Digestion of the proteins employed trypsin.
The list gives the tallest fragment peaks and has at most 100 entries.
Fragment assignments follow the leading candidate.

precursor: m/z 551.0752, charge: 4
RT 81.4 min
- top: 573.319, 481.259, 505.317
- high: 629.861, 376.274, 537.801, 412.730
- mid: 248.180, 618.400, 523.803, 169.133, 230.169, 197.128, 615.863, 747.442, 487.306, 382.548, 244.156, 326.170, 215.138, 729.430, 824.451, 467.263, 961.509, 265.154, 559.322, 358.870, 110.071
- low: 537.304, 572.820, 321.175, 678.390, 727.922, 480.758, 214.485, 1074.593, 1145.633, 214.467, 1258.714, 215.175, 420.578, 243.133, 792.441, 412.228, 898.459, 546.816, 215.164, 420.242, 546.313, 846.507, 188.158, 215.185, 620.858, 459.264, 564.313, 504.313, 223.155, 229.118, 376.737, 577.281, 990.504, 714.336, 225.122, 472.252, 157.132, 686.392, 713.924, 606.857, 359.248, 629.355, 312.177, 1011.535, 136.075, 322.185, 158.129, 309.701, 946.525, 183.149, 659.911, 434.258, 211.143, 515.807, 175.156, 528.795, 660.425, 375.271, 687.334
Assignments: 505.317 y2 | 376.274 y1 | 618.400 y3 | 230.169 cleaved tag | 747.442 y4 | 487.306 b3 | 244.156 y2-H2O++ | 729.430 y4-H2O | 727.922 b11++ | 792.441 b12++ | 546.816 precursor-NH3++++ | 359.248 y1-NH3 | 309.701 y3++
Shortlist:
- (+229.16)-AVSDADRQRILELEK(+229.16) (confidence 40%)
- another sequence or form (confidence 60%)
Observed mass: 2200.272 Da